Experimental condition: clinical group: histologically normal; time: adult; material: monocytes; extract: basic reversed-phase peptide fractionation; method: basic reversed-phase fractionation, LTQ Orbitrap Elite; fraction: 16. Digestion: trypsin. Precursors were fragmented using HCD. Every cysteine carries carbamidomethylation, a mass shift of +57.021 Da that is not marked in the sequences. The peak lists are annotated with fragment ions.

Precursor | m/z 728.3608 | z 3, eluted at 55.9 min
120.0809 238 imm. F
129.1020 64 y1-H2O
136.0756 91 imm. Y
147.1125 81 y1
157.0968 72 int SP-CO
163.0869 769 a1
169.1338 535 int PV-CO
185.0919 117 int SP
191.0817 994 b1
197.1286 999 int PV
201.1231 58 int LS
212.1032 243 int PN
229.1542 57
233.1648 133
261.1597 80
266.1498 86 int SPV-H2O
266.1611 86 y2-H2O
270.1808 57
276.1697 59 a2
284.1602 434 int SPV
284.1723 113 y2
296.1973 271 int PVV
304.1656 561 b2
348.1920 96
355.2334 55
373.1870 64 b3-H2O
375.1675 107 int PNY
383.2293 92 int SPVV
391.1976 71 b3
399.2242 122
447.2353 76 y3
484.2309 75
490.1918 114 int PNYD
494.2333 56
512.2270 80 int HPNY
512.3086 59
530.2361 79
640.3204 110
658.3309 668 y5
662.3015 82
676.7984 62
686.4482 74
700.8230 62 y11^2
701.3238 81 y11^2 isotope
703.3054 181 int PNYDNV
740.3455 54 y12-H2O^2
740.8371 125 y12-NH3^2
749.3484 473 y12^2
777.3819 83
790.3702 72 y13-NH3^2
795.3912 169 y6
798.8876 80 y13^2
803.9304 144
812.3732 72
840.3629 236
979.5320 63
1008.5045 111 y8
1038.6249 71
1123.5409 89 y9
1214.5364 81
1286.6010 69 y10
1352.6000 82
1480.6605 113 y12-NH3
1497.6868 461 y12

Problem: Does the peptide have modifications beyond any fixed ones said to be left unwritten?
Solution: Yes. To be listed: carbamylation on the N-terminus.

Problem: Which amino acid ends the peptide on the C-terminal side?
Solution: Residue: lysine (K).

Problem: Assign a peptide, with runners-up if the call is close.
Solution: {"[Carbamyl]-FLSPVVPNYDNVHPNYHK": "99%"}